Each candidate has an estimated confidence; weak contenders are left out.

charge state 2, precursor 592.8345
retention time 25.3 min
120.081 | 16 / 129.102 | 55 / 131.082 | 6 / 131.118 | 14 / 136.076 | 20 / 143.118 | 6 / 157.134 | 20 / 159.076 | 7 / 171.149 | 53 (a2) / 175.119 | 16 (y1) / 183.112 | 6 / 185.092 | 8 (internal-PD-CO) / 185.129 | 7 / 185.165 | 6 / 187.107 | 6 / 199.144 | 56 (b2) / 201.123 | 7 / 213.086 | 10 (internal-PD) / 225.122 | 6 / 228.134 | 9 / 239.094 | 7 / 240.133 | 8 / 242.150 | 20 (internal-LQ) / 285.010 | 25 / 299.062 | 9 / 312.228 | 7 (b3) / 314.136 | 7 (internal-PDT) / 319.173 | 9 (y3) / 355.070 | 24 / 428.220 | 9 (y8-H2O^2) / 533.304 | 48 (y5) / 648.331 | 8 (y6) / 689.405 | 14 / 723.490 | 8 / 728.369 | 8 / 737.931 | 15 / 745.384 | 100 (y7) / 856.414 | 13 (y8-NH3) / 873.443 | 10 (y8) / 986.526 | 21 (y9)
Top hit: VVLQPDTIGSR - confident
Precursor mass error: -1.4 ppm
Intensity explained: 56%
Cleavages seen: 7 of 10
Neutral mass: 1183.654 Da
Stretches of unproven order: T7-I8, G9-S10

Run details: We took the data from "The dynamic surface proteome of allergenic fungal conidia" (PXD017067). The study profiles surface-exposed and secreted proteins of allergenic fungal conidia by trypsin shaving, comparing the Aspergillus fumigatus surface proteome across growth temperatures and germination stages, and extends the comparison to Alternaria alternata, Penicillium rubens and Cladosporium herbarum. The digestion used trypsin. The instrument was Q Exactive.